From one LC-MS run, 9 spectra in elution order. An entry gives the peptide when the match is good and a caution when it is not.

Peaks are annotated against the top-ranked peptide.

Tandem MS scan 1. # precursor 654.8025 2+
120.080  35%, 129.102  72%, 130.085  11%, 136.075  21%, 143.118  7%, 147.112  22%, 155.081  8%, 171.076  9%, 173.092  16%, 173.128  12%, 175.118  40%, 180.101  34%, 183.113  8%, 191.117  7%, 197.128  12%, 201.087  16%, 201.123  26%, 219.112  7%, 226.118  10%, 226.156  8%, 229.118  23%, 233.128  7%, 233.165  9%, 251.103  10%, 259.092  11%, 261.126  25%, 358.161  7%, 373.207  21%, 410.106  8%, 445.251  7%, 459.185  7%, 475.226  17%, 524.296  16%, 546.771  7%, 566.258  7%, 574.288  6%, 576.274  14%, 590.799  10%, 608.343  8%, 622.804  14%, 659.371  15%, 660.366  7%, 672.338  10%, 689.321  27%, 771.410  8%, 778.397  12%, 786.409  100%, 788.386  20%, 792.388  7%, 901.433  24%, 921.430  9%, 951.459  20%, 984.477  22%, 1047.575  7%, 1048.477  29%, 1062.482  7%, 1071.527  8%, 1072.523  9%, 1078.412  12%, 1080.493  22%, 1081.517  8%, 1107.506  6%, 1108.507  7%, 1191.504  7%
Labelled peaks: 175.118 = y1; 689.321 = y6; 201.123 = a2; 229.118 = b2; 1080.493 = y9; 136.075 = imm. Y; 951.459 = y8; 788.386 = y7; 358.161 = b3; 445.251 = y4; 1062.482 = y9-H2O; 574.288 = y5
Assignment: VEEYVDENGVR, probability 0.90

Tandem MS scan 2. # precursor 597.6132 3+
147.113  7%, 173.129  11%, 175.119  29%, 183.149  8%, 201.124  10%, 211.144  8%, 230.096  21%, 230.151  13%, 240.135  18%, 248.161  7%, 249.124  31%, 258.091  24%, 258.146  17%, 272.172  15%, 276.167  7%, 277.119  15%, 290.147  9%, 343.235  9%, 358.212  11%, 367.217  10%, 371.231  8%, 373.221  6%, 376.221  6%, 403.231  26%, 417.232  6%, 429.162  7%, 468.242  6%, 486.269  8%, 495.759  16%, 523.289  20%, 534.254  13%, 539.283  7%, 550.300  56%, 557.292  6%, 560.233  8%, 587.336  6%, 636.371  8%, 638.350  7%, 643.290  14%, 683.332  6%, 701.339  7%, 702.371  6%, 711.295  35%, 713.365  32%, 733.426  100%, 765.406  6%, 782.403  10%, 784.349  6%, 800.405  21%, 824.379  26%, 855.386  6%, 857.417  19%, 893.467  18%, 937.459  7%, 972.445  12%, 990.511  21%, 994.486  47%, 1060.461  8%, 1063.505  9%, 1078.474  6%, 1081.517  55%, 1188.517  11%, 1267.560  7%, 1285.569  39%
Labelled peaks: no ion series assigned
Assignment: no reliable match

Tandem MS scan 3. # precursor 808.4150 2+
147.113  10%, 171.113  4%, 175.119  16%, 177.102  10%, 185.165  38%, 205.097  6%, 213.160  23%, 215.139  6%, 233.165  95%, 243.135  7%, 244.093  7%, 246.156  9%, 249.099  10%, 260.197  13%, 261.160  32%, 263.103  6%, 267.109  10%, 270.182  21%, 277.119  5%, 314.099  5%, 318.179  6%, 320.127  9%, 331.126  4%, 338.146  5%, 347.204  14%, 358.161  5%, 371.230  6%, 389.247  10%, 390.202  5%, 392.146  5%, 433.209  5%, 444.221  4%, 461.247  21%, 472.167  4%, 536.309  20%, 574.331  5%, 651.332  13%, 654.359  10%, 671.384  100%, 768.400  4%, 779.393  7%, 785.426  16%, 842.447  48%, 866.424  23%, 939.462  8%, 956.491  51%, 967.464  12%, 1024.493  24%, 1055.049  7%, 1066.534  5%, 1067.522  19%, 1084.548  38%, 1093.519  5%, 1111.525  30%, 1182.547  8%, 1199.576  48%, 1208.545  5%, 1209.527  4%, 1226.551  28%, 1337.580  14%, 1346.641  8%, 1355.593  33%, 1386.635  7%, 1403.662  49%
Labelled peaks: no ion series assigned
Assignment: no reliable match

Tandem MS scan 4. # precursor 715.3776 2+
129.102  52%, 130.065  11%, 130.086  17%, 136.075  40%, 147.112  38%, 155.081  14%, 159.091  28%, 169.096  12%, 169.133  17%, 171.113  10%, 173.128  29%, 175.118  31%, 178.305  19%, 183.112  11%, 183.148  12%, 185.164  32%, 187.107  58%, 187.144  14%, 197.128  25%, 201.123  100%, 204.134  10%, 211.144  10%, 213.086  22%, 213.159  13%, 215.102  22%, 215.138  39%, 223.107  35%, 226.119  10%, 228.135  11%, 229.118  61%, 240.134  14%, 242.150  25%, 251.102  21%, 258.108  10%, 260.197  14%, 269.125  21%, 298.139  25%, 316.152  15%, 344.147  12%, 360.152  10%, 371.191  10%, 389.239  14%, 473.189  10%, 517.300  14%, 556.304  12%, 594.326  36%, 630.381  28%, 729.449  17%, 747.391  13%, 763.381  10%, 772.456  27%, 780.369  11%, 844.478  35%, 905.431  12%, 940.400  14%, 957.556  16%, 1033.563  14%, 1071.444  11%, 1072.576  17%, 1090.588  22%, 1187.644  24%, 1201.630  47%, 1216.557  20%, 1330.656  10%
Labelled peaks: no ion series assigned
Assignment: unassigned

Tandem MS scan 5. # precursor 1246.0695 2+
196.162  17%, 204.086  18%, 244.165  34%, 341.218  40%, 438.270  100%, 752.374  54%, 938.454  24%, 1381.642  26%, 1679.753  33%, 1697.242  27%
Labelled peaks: 438.270 = y4; 752.374 = y7; 341.218 = y3; 244.165 = y2
Assignment: GSSYMGDIALDDLDVADGPC(cam)PPPK via the M+1 peak, probability 0.60

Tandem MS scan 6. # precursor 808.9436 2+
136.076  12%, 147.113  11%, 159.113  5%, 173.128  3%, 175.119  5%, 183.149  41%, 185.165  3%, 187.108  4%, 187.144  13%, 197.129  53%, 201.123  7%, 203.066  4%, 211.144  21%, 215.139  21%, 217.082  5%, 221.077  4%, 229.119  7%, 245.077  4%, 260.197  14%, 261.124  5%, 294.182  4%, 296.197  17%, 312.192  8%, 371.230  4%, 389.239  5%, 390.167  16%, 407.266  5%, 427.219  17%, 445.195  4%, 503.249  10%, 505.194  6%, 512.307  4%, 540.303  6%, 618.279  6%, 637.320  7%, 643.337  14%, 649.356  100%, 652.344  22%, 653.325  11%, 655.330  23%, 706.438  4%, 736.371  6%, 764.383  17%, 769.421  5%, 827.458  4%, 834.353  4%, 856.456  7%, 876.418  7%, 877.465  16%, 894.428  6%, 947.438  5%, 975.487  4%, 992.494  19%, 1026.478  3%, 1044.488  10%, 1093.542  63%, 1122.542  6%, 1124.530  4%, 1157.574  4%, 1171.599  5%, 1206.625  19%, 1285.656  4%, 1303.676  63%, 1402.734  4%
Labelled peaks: no ion series assigned
Assignment: no peptide assigned

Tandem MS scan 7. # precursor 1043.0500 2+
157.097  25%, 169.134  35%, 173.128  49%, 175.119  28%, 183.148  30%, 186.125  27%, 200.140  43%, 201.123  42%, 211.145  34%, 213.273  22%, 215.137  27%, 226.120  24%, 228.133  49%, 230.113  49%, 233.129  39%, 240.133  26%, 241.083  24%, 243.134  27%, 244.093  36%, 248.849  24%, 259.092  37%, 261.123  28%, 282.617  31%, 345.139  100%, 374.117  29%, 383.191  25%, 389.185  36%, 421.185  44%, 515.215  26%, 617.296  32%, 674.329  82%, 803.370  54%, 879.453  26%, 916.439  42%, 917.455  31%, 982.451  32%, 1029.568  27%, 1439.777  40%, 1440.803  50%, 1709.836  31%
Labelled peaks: 345.139 = b3; 674.329 = y7; 803.370 = y8; 230.113 = b2; 421.185 = y4; 916.439 = y9; 1439.777 = y14; 617.296 = y6; 186.125 = y2-H2O; 383.191 = int(EGPV)
Assignment: TQDITSPITVLLEGPVGC(cam)GK, probability 0.90

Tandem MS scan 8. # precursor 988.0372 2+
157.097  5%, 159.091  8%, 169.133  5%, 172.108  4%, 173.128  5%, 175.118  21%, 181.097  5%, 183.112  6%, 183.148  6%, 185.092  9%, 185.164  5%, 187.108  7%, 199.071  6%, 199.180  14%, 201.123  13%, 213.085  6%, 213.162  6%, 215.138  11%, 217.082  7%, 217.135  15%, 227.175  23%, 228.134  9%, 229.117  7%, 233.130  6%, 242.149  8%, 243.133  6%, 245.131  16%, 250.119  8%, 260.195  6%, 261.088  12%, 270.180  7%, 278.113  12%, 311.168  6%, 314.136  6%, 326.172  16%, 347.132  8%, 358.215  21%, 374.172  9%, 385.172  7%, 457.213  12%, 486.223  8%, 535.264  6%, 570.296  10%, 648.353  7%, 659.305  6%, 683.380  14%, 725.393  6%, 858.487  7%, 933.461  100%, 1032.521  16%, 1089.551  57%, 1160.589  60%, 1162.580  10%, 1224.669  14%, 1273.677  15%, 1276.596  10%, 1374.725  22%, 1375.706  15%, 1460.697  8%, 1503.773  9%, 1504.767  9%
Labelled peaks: 933.461 = y9; 1160.589 = y12; 1089.551 = y11; 227.175 = b2; 1374.725 = y14; 175.118 = y1; 358.215 = b3; 245.131 = int(IM); 1032.521 = y10; 217.135 = int(IM-CO); 1273.677 = y13; 199.180 = a2; 683.380 = b6-H2O; 215.138 = int(TI); 228.134 = int(AGV); 1504.767 = y15 iso1; 374.172 = int(MLE); 1503.773 = y15; 242.149 = int(IAG); 648.353 = y6; 535.264 = y5; 311.168 = int(GVPG); 243.133 = int(LE); 157.097 = int(GV)
Assignment: IIMLETIAGVPGMIAGMTR via the M+1 peak, probability 0.99

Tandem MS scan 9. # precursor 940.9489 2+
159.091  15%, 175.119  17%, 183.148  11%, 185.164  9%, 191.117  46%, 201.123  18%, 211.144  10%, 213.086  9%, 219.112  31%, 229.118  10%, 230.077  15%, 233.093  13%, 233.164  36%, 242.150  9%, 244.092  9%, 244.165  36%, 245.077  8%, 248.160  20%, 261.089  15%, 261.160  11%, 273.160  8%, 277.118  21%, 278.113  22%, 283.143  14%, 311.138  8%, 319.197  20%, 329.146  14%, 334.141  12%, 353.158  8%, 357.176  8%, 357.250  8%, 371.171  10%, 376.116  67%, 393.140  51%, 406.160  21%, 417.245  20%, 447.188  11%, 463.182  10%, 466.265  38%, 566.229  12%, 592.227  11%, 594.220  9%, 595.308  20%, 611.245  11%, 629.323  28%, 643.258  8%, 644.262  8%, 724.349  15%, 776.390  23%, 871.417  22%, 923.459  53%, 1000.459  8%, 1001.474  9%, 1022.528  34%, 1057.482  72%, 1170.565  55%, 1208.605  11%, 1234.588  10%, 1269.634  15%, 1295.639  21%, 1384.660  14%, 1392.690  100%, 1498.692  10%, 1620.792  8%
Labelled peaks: 1392.690 = y11; 376.116 = b3; 923.459 = y7; 1022.528 = y8; 629.323 = y5; 776.390 = y6; 1295.639 = y10; 417.245 = y3; 175.119 = y1; 261.089 = b2; 159.091 = imm. W; 233.093 = a2; 1208.605 = y9; 371.171 = int(PSW); 1620.792 = y13; 353.158 = int(PSW-H2O)
Assignment: MEDLPSWVFFPDVE(me)R, probability 0.85
Further peaks fit a co-eluting peptide: AFYNDVLGEFEEFATK [z=2] - 219.112 = b2; 248.160 = y2; 319.197 = y3; 466.265 = y4; 595.308 = y5; 611.245 = b5; 724.349 = y6; 871.417 = y7; 1000.459 = y8; 1057.482 = y9; 1170.565 = y10; 1269.634 = y11; 1384.660 = y12; 1498.692 = y13

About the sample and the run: The peptides result from digestion with trypsin. These spectra were measured on Orbitrap Fusion Lumos.